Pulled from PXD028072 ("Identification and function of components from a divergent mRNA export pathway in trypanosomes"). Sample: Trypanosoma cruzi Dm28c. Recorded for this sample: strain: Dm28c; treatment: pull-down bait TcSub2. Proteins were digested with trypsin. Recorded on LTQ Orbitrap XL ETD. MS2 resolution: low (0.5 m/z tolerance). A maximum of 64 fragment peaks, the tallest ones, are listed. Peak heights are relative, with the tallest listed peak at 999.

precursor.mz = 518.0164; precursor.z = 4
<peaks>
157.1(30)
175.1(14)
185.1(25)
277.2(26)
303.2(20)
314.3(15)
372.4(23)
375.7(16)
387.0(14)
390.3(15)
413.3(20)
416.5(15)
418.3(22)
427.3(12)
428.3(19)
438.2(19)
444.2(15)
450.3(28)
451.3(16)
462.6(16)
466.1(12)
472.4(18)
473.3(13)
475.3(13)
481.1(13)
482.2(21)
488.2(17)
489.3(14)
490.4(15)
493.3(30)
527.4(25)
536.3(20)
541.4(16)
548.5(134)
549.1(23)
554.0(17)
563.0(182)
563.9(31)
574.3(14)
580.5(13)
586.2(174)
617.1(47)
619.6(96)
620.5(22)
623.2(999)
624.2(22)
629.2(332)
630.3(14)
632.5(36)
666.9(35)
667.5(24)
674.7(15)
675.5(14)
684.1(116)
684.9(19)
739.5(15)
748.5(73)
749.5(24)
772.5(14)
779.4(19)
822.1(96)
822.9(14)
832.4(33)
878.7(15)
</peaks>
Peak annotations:
m/z 277.2: y_4²⁺
m/z 527.4: y_8²⁺
m/z 563.0: y_9²⁺ +A
m/z 619.6: y_10²⁺ +I
m/z 684.1: y_11²⁺ +E
m/z 748.5: y_12²⁺ +E
m/z 822.1: y_13²⁺ +F
m/z 548.5: y_13³⁺
m/z 586.2: y_14³⁺ +L
m/z 629.2: y_15³⁺ +E
m/z 666.9: y_16³⁺ +L
m/z 185.1: b_2 +AL
m/z 832.4: b_7
m/z 536.3: y_4-NH3
m/z 623.2: y_15-H2O³⁺
m/z 157.1: a_2
Peptide: ALELFEEIAENKEDYKK
Posterior probability: 99%
Modified residues: none; Formula: C93H145N21O32; Theoretical neutral mass: 2068.0365 Da; Share of listed intensity explained: 73%; Bond coverage: 10 of 16; Observed mass: 2068.036 Da; Residues whose order the peaks leave open: E10-E13, D14-K17